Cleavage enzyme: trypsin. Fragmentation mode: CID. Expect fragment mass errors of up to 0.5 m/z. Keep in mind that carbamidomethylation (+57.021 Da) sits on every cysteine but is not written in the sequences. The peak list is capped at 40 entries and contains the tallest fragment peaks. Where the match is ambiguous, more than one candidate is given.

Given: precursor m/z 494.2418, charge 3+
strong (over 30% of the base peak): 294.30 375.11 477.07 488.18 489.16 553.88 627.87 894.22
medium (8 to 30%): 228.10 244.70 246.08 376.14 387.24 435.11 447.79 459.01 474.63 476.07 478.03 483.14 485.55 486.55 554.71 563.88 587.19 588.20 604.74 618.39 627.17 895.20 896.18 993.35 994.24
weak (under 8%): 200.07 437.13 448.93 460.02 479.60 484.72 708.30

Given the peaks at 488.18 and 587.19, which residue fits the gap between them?
The distance between the peaks is 99.01, which fits the residue mass of valine (V), 99.07.

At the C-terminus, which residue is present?
Arginine [R].

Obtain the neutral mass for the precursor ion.
It comes to 1479.704 Da, via (m/z − 1.00728) × 3.

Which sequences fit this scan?
NLFSDMGEVLEAR 0.99

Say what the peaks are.
200.07: a2; 228.10: b2; 244.70: y4 2+; 246.08: y2; 294.30: y5 2+; 375.11: y3 or b3; 387.24: y7 2+; 447.79: b8 2+; 488.18: y4; 489.16: y4 isotope; 553.88: y10 2+ or b10 2+; 587.19: y5; 588.20: y5 isotope; 618.39: b11 2+ or y11-H2O 2+; 627.17: y11 2+; 708.30: b6; 894.22: b8; 895.20: b8 isotope; 993.35: b9; 994.24: b9 isotope

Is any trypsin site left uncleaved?
None were missed.